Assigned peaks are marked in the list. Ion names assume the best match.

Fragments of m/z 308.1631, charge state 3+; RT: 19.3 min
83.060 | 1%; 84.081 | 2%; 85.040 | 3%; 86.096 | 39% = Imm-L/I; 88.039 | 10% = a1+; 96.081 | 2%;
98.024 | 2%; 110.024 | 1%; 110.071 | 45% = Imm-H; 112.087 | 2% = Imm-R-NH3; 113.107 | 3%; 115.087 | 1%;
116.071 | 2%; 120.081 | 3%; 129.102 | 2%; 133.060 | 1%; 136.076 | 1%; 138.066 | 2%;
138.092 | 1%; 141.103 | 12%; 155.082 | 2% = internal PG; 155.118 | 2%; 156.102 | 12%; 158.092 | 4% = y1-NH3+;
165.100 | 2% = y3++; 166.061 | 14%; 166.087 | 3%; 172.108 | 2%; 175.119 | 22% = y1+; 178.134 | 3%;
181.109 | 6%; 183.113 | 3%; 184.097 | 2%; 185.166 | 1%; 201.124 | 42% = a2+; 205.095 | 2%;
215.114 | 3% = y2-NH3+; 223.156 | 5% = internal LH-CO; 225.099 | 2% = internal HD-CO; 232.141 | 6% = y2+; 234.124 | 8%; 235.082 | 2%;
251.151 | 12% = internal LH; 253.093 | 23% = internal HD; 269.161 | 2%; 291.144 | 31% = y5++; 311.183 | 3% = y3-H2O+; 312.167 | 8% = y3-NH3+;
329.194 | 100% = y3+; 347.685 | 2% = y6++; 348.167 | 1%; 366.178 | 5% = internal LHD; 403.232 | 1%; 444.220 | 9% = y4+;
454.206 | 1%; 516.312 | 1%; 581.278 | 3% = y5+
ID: DILHDPGR (99%)
Modifications: none; Elemental formula: C39H63N13O13; Calculated monoisotopic mass: 921.4668 Da; Mass error: +0.7 ppm; Matched intensity: 78%; Protein: Ribosomal protein RPL8 (RPL8, A0A125YV57); Taxon: Toxoplasma gondii; Precursor neutral mass: 921.467 Da; Residues whose order the peaks leave open: D1-I2

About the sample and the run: Sample source (organism): Toxoplasma gondii ME49. Recorded for this sample: strain: ME49; extract: in-gel tryptic digest. Enzyme: trypsin. For these measurements the instrument was Orbitrap Eclipse.